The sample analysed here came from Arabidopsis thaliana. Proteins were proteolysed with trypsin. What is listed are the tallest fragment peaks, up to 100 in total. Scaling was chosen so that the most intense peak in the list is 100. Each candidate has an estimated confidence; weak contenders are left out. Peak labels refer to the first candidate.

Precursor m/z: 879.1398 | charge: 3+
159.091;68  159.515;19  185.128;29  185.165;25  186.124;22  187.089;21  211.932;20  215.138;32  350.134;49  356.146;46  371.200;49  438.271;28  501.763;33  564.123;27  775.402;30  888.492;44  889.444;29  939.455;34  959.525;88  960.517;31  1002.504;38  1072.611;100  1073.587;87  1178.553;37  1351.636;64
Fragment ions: 371.20 = y3 +HSK | 775.40 = y6 +QYL | 888.49 = y7 +L | 959.53 = y8 +A | 1072.61 = y9 +I | 889.44 = b8 | 1002.50 = b9 +L | 1351.64 = b12 +AYD | 185.13 = int. LA | 350.13 = int. AYD | 356.15 = int. PEE
Peptide matches: {"LPEESIYGLAYDLVIALQYLHSK": "probable"}
Modifications: none | Error: +1.2 ppm | Backbone bonds with an ion: 8 of 22 | Precursor neutral mass: 2634.398 Da | Order not shown by the fragments: L1-G8, A10-D12, L13-V14, Q18-L20, H21-K23